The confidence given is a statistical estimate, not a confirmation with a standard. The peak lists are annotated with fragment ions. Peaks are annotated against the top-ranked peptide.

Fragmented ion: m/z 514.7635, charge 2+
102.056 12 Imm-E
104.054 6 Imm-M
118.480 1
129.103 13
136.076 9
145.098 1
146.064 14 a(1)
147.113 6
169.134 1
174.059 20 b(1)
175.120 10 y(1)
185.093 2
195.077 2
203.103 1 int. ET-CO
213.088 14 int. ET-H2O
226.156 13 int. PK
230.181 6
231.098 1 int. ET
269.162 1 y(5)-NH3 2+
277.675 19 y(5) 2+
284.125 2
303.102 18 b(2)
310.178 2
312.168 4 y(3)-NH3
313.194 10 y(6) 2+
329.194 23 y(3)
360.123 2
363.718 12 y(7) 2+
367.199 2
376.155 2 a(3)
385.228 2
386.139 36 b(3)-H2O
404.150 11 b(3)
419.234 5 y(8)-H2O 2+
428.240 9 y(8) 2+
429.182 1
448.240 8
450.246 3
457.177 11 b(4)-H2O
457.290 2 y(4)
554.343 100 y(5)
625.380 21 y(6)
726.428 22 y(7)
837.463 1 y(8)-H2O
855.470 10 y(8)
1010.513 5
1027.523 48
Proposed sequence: [Acetyl]-METAPKPGR
Match probability: 99%
PTMs: acetylation on the N-terminus; Chemical formula: C43H73N13O14S; Precursor mass error: +0.4 ppm; Matched intensity: 78%; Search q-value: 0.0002; From protein: WD repeat-containing protein 46 (Wdr46, Q9Z0H1); Position in protein: 1-9; Neutral mass: 1027.512 Da

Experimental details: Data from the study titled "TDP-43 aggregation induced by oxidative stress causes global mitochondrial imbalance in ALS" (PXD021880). This one is from Mus musculus. Proteolysis was carried out with trypsin. Note that the instrument was Q Exactive HF. Fragment m/z values are singly charged equivalents where a charge could be assigned, and as recorded otherwise.